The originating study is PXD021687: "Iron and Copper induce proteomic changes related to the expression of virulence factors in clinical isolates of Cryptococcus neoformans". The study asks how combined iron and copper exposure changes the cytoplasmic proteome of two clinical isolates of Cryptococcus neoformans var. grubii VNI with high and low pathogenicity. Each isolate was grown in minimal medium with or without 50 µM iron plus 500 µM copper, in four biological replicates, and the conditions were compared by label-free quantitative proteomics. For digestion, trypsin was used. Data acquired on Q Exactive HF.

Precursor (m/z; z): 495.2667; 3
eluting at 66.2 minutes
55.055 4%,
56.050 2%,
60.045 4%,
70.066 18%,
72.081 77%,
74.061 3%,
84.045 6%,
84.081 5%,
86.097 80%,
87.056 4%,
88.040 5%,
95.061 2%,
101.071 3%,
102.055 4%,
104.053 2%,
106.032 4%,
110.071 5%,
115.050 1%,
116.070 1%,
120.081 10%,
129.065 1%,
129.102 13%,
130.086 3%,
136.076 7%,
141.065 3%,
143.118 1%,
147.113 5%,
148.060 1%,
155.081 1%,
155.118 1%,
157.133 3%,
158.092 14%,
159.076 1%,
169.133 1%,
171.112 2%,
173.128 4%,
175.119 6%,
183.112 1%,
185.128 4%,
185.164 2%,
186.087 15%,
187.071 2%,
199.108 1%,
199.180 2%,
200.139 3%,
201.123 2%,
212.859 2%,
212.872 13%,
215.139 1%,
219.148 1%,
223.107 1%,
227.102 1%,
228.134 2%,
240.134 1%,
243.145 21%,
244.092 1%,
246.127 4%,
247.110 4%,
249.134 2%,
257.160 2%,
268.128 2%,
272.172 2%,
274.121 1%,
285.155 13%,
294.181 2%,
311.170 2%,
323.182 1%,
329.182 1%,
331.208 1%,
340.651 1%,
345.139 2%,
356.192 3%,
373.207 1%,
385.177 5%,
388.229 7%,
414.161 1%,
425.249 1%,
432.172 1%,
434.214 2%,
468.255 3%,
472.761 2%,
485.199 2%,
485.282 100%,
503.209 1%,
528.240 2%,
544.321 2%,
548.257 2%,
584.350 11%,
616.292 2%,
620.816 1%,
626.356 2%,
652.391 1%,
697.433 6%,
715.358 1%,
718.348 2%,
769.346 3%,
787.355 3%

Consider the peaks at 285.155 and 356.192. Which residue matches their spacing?
The gap is 71.037, which matches alanine (A), residue mass 71.037.

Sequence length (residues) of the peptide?
The peptide is 16 residues long.

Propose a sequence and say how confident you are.
NAVAGDTSALVPGGVR (almost certain, 99%)

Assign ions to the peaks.
175.119 y1+
331.208 y3+
388.229 y4+
485.282 y5+
243.145 y5++
584.350 y6+
697.433 y7+
186.087 b2+
285.155 b3+
356.192 b4+
528.240 b6+
787.355 b9+
468.255 y5-NH3+
268.128 b3-NH3+
769.346 b9-H2O+
87.056 a1+
158.092 a2+
257.160 a3+
101.071 internal-AG-CO
115.050 internal-GG
129.065 internal-AG
141.065 internal-SA-H2O
143.118 internal-AV-CO
155.081 internal-PG
157.133 internal-AL-CO
159.076 internal-SA
171.112 internal-AV
185.128 internal-AL
228.134 internal-VAG
244.092 internal-AGD
311.170 internal-VPGG
345.139 internal-AGDT
373.207 internal-TSAL
60.045 immonium S
70.066 immonium P
72.081 immonium V
74.061 immonium T
86.097 immonium L/I
88.040 immonium D

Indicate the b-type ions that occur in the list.
b2, b3, b4, b6 and b9.